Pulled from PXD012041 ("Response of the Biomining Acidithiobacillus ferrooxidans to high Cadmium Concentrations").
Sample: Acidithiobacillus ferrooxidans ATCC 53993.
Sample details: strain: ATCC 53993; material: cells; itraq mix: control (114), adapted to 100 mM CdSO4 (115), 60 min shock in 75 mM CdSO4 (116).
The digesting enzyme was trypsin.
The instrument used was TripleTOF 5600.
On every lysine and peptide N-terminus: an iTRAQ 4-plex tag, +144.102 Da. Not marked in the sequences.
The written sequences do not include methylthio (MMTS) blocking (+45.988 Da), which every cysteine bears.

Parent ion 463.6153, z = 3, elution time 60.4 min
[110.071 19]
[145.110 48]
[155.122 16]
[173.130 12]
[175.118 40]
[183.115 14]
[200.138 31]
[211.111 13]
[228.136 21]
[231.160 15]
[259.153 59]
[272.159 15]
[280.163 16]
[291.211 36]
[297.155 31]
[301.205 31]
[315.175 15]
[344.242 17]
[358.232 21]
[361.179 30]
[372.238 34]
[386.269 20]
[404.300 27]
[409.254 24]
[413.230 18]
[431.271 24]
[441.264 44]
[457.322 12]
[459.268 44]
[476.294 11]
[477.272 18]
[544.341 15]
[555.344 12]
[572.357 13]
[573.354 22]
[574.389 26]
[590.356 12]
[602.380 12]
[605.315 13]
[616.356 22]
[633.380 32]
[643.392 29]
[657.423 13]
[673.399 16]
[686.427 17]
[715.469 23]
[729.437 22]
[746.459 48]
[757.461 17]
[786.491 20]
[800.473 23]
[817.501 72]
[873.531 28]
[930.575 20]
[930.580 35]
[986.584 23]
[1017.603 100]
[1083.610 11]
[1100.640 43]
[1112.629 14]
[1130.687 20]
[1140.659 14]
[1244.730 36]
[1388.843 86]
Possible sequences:
  NLSIALKGER 99%
Mods: only the fixed ones
Calculated monoisotopic mass: 1387.8391 Da
Share of listed intensity explained: 54%
Cleavages seen: 8 of 9
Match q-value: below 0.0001
Stretches of unproven order: G8-E9
Fragment annotation:
m/z 145.110: whole tag
m/z 175.118: y1
m/z 231.160: a1
m/z 259.153: b1
m/z 272.159: SIA internal
m/z 344.242: a2
m/z 361.179: y3
m/z 372.238: b2
m/z 409.254: y6²⁺
m/z 431.271: a3
m/z 441.264: b3-H2O
m/z 457.322: ALK internal
m/z 459.268: b3
m/z 572.357: b4
m/z 616.356: y4-NH3
m/z 633.380: y4
m/z 643.392: b5
m/z 729.437: y5-NH3
m/z 746.459: y5
m/z 800.473: y6-NH3
m/z 817.501: y6
m/z 930.580: y7
m/z 1017.603: y8
m/z 1130.687: y9
m/z 1388.843: p